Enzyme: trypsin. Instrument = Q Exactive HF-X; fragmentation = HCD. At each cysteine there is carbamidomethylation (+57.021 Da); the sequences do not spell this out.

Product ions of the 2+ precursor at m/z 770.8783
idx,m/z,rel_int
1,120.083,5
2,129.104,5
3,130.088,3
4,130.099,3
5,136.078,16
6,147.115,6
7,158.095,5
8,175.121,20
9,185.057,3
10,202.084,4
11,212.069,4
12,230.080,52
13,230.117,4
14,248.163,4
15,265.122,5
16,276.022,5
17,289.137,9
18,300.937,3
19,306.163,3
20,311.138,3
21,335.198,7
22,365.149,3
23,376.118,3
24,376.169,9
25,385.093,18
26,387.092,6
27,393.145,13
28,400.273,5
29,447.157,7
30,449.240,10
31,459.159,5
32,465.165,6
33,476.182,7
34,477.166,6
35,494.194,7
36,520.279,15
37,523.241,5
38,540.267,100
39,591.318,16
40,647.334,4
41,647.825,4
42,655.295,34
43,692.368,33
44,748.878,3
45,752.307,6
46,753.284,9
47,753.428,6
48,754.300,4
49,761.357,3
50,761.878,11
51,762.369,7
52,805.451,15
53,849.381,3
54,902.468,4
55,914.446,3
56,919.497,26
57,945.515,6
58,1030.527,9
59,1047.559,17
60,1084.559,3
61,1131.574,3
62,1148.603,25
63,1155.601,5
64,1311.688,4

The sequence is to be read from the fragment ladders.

The precursor has m/z 770.8783 and charge 2+, which gives a neutral mass of 1539.742 Da.

y-ion ladder, read starting at the C-terminus, from H2O plus a proton (19.018):
y1 147.115: +128.097 = K
y2 248.163: +101.048 = T
y3 335.198: +87.035 = S
y4 449.240: +114.042 = N
y5 520.279: +71.039 = A
y6 591.318: +71.039 = A
y7 692.368: +101.050 = T
y8 805.451: +113.083 = L/I
y9 919.497: +114.046 = N
y10 1047.559: +128.062 = Q
y11 1148.603: +101.044 = T
Delta mass, final y ion to intact peptide (MH+): 392.15 = a gap (residues unknown)

b-ion ladder, read starting at the N-terminus, from a single proton (1.007):
b2 230.080: +229.073 = a gap, perhaps D + N
b3 393.145: +163.065 = Y
b4 494.194: +101.049 = T
b ion 849.381: +355.187 = a gap (residues unknown)

Partial sequence: (229.073 Da)YTQNLTAANSTK. L is written for L/I.

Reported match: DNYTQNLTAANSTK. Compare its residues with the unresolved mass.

DN accounts for the 229.073 gap (calc. 229.070).
Calculated mass 1539.717 Da; observed 1539.742 Da.

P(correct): 99%
What each peak is: y1-H2O = 129.104 | y1-NH3 = 130.088 | immonium Y = 136.078 | y1 = 147.115 | a2 = 202.084 | b2-H2O = 212.069 | b2 = 230.080 | int(TQ) = 230.117 | y2 = 248.163 | int(YT) = 265.122 | y3 = 335.198 | a3 = 365.149 | b3-NH3 = 376.118 | b3 = 393.145 | y4 = 449.240 | b4-H2O = 476.182 | b4-NH3 = 477.166 | b4 = 494.194 | y5 = 520.279 | y6 = 591.318 | y12-H2O++ = 647.334 | y12-NH3++ = 647.825 | y7 = 692.368 | prec-H2O++ = 761.878 | prec-NH3++ = 762.369 | y8 = 805.451 | b7 = 849.381 | y9-NH3 = 902.468 | y9 = 919.497 | y10-NH3 = 1030.527 | y10 = 1047.559 | y11-NH3 = 1131.574 | y11 = 1148.603